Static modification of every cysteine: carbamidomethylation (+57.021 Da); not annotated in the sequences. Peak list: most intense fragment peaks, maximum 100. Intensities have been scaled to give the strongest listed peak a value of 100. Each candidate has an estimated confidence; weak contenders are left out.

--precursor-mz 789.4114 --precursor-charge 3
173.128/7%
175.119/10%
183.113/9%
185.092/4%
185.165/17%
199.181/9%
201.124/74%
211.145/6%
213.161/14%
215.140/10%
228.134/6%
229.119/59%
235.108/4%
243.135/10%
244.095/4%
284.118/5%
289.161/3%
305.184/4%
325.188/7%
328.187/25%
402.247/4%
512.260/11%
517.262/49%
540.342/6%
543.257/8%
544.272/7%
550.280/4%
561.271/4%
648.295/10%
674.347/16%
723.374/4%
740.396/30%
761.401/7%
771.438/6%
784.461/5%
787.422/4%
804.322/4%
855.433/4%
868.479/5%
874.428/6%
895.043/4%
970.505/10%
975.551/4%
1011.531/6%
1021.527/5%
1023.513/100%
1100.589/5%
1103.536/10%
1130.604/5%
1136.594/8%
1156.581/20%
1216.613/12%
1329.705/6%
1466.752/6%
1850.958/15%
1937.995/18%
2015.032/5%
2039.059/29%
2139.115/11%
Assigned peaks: y(3) at 305.184 | y(5) at 517.262 | y(6) at 648.295 | y(10) at 1103.536 | y(11) at 1216.613 | y(12) at 1329.705 | y(13) at 1466.752 | y(16)²⁺ at 868.479 | y(17) at 1850.958 | y(18) at 1937.995 | y(19) at 2039.059 | b(2) at 229.119 | b(3) at 328.187 | y(9)-H2O at 970.505 | y(19)-NH3²⁺ at 1011.531 | a(2) at 201.124 | int(IV-CO) at 185.165 | int(IV) at 213.161 | int(QV) at 228.134 | int(DQ) at 244.095
Candidate sequences:
  DIVTSN(deam)GVIHLIDQVLMPDSAK, probability 98%
PTMs: deamidation on N6
Elemental formula: C103H172N26O35S
Matched intensity: 50%
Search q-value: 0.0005
Source protein: Periostin (postna, A0AC58GMC3)
Taxon: Danio rerio

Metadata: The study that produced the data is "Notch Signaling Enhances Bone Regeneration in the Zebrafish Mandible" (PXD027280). The sample material stems from Danio rerio. Homogenized mandible tissue protein (200 µg) digested by FASP with LysC and trypsin, C18 desalted; nanoUPLC 180 min reversed-phase gradient on Q Exactive HF, positive ESI, Top15 data-dependent HCD. Conditions of this sample: material: regenerating mandible tissue. The sample was digested using trypsin. Which instrument? Q Exactive HF. Fragment peaks have been charge-reduced to 1+ wherever their charge could be determined.